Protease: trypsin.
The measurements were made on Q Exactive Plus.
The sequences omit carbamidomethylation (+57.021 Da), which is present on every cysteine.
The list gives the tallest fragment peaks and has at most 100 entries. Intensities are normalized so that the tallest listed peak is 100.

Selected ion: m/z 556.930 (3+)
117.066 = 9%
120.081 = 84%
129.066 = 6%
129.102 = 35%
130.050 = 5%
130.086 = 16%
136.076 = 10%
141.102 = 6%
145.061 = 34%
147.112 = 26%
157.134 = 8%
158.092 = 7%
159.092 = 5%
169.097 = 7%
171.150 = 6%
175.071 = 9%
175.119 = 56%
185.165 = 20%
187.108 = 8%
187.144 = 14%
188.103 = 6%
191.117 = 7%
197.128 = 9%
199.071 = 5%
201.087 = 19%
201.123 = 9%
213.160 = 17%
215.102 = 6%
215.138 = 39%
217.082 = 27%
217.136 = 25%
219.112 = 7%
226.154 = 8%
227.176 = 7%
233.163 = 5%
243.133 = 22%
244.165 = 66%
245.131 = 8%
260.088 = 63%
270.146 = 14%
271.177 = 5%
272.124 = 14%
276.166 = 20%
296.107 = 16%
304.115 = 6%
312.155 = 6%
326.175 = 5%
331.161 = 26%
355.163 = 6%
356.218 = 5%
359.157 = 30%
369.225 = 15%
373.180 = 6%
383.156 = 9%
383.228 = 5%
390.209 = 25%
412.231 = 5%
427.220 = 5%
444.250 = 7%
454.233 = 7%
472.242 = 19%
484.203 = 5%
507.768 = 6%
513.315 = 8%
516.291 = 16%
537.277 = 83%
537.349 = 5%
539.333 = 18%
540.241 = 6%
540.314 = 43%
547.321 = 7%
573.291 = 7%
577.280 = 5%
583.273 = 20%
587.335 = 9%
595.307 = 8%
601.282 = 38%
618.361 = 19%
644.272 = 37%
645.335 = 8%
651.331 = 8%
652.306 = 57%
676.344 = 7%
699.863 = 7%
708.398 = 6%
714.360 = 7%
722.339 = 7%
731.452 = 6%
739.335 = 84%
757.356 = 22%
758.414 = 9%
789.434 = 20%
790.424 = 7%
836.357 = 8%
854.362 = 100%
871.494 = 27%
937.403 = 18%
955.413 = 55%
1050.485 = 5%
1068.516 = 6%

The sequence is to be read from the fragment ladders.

The precursor, m/z 556.930 with charge state 3+, has neutral mass 1667.768 Da.

y ladder, read from the C-terminal end, beginning with water plus a proton (19.018):
y1 175.119: +156.101 = R
y2 276.166: +101.047 = T
y3 390.209: +114.043 = N
y4 537.277: +147.068 = F
y5 652.306: +115.029 = D
y6 739.335: +87.029 = S
y7 854.362: +115.027 = D
y8 955.413: +101.051 = T
MH+ minus the last y ion: 713.36 = a gap, left open

The b-ion series, read from the N-terminus, with a start of 1.007 (one proton):
b2 145.061: +144.054 = perhaps G + S (order unknown)
b3 260.088: +115.027 = D
b4 359.157: +99.069 = V
b5 472.242: +113.085 = L/I
b6 601.282: +129.040 = E
b7 714.360: +113.078 = L/I

Reading, N- to C-terminus: [144.054]DVLELTDSDFNTR (unresolved stretches are given as masses). Mass does not tell L from I, so L stands for either.

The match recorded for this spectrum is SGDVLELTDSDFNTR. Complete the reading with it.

SG weighs 144.053, for the gap of 144.054.
Peptide mass: 1667.764 Da (calculated).

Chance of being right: 0.99
Ion assignments: 117.066 is a2, 120.081 is imm. F, 145.061 is b2, 158.092 is y1-NH3, 175.119 is y1, 185.165 is int VL-CO, 187.108 is int DV-CO, 187.144 is int LT-CO, 197.128 is int LT-H2O, 199.071 is int TD-H2O, 213.160 is int VL, 215.102 is int DV, 215.138 is int LT, 217.082 is int TD, 243.133 is int LE, 260.088 is b3, 272.124 is int GDV, 276.166 is y2, 304.115 is int TDS, 331.161 is a4, 356.218 is int LEL, 359.157 is b4, 373.180 is y3-NH3, 390.209 is y3, 454.233 is b5-H2O, 472.242 is b5, 537.277 is y4, 573.291 is a6, 583.273 is b6-H2O, 601.282 is b6, 652.306 is y5, 714.360 is b7, 739.335 is y6, 836.357 is y7-H2O, 854.362 is y7, 937.403 is y8-H2O, 955.413 is y8, 1050.485 is y9-H2O